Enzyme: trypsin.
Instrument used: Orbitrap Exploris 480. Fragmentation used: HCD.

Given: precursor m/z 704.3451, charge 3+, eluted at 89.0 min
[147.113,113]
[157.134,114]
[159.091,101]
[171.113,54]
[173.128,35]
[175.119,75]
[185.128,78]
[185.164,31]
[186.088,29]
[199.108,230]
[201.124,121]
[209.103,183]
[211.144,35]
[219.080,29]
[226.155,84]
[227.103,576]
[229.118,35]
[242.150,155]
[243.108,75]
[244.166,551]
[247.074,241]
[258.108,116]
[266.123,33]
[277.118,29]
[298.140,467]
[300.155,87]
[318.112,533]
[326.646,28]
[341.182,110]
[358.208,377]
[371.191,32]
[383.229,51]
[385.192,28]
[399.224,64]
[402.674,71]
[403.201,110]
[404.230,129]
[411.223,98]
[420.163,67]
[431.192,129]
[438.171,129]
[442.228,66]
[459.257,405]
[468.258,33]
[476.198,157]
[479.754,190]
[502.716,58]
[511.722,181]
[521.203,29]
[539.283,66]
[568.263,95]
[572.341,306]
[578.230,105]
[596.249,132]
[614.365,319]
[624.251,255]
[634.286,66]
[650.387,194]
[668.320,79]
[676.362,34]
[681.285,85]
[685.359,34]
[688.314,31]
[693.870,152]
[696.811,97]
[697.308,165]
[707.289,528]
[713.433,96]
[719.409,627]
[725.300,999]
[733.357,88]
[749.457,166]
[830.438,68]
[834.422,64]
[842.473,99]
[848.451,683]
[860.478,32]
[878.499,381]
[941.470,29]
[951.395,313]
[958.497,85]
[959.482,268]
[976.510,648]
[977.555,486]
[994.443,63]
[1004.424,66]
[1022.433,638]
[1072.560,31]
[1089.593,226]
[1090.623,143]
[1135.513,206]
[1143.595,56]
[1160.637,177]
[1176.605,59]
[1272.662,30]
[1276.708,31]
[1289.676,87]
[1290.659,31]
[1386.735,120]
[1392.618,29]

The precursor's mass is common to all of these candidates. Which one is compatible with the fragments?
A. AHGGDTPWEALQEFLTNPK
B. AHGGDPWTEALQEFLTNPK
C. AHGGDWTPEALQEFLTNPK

Option: C; peptide: AHGGDWTPEALQEFLTNPK. Tally of matched b and y ions: 22 for A, 22 for B and 26 for C.

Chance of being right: 99%
Interpreted peaks:
147.113,y1
244.166,y2
358.208,y3
459.257,y4
572.341,y5
719.409,y6
848.451,y7
976.510,y8
1089.593,y9
1160.637,y10
1289.676,y11
1386.735,y12
693.870,y12^2
209.103,b2
266.123,b3
438.171,b5
624.251,b6
725.300,b7
951.395,b9
476.198,b9^2
1022.433,b10
511.722,b10^2
1135.513,b11
568.263,b11^2
1392.618,b13
696.811,b13^2
226.155,y2-H2O
341.182,y3-NH3
442.228,y4-NH3
830.438,y7-H2O
958.497,y8-H2O
959.482,y8-NH3
479.754,y8-H2O^2
1072.560,y9-NH3
1143.595,y10-NH3
685.359,y12-NH3^2
420.163,b5-H2O
707.289,b7-H2O
402.674,b8-H2O^2
1004.424,b10-H2O
502.716,b10-H2O^2
697.308,a7
994.443,a10
157.134,internal AL-CO
171.113,internal TP-CO
185.128,internal AL
199.108,internal TP
227.103,internal PE
242.150,internal LQ
258.108,internal QE
277.118,internal EF
298.140,internal PEA
371.191,internal LQE
411.223,internal PEAL
539.283,internal PEALQ
668.320,internal PEALQE
159.091,imm. W